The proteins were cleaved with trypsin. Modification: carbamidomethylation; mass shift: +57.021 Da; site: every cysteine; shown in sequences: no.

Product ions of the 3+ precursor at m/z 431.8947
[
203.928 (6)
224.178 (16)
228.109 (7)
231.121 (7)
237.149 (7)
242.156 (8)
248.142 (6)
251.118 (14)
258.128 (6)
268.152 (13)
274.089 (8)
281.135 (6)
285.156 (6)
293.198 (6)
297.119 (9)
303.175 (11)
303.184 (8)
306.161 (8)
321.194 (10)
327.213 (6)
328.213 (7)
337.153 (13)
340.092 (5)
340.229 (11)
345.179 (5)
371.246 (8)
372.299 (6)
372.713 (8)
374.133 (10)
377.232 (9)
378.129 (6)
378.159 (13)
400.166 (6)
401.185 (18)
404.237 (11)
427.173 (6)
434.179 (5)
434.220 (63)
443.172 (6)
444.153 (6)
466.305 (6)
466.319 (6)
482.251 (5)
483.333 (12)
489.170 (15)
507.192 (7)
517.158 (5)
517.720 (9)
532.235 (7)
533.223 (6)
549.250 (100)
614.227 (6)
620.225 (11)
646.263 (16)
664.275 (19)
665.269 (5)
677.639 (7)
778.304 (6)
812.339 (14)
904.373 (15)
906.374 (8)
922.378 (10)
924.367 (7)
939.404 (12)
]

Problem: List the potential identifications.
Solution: LLKQFDDMQR
Match confidence: 99%

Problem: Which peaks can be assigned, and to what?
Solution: 549.250 is y(4) | 434.220 is y(3) | 664.275 is y(5) | 646.263 is y(5)-H2O | 939.404 is y(7) | 483.333 is b(4) | 303.175 is y(2) | 922.378 is y(7)-NH3 | 466.305 is b(4)-NH3 | 378.129 is internal FDD

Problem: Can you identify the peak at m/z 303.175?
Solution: What appears at m/z 303.175 is y(2), namely the last 2 residues (QR), charge 1+.

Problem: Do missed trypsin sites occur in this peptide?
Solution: Yes; the enzyme missed 1, after K3.